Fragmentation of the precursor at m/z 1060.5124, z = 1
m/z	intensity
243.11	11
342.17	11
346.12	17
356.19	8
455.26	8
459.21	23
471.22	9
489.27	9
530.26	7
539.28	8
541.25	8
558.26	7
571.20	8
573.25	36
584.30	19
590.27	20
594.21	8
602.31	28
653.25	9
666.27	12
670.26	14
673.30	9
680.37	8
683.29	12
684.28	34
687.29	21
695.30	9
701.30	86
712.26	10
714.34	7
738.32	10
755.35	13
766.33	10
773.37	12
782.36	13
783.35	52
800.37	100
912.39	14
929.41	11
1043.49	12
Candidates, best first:
- SEEINQVEL: firm, 99%
Modifications: none | Chemical formula: C44H73N11O19 | Calculated monoisotopic mass: 1059.5084 Da | Precursor error: -3.1 ppm | Matched intensity: 71% | Bond coverage: 6 of 8 | From protein: SH3 domain-binding protein 5-like (SH3BP5L, Q7L8J4) | Protein positions: 71-79 | Taxon: Homo sapiens | Order not fixed by the main ion series: S1-E3
Ion assignments:
m/z 602.31: y5
m/z 346.12: b3
m/z 459.21: b4
m/z 573.25: b5
m/z 701.30: b6
m/z 800.37: b7
m/z 929.41: b8
m/z 584.30: y5-H2O
m/z 683.29: b6-H2O
m/z 684.28: b6-NH3
m/z 782.36: b7-H2O
m/z 783.35: b7-NH3
m/z 912.39: b8-NH3
m/z 673.30: a6
m/z 1043.49: prec-NH3
m/z 243.11: int(NQ)
m/z 342.17: int(NQV)
m/z 356.19: int(INQ)
m/z 455.26: int(INQV)
m/z 471.22: int(NQVE)

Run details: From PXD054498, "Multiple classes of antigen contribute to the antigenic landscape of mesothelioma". Organism of origin: Homo sapiens. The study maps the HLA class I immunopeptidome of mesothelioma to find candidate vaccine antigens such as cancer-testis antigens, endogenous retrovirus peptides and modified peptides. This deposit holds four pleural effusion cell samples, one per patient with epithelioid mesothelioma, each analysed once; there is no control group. Conditions of this sample: material: pleural effusion cells; clinical group: epithelioid malignant pleural mesothelioma; extract: HLA class I peptides (W6/32 immunoprecipitation). Data were acquired on peptides that had not been treated with a protease. Data were collected on Bruker Daltonics timsTOF series.